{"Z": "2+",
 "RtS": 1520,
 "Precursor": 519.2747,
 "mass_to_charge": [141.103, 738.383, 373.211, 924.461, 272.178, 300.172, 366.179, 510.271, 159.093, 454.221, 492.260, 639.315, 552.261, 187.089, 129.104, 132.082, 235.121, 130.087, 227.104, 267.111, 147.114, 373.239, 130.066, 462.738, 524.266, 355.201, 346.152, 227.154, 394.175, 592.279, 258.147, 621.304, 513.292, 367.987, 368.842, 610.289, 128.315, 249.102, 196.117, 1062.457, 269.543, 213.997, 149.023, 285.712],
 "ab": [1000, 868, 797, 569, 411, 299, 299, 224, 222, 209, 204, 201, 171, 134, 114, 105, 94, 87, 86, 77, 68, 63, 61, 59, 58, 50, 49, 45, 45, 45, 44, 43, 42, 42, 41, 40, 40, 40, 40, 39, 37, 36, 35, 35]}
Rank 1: IWVEHPEK
How sure: 99%
Competing matches: nothing close
Theoretical neutral mass: 1036.5342 Da
Explained intensity: 72%
Cleavages seen: 6 of 7
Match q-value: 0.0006
Protein: Unconventional myosin-Va isoform X1 (LOC113499869, A0A7E5W6V9)
Location: 13-20
Species: Trichoplusia ni
Residues whose order the peaks leave open: P6-E7
Peak labels:
y1-18 129.104
y1-17 130.087
y1 147.114
imm(W) 159.093
int PE 227.104
int HP 235.121
int EH-18 249.102
y2-18 258.147
int EH 267.111
a2 272.178
b2 300.172
y3-18 355.201
int VEH 366.179
y3 373.211
y7-17^2+ 454.221
y7^2+ 462.738
y4-18 492.260
y4 510.271
int WVEH 552.261
y5-18 621.304
y5 639.315
y6 738.383
y7 924.461

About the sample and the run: Species sampled: Trichoplusia ni. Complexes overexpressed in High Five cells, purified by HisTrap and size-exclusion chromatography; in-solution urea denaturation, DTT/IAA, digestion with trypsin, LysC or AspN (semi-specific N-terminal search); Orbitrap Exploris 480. Sample conditions: strain: High Five cells; material: purified recombinant human UBR4/KCMF1/CALM1 complex with copurified insect proteins; extract: HisTrap affinity and size-exclusion purification. The proteins were cleaved with trypsin. Instrument: Orbitrap Exploris 480, HCD.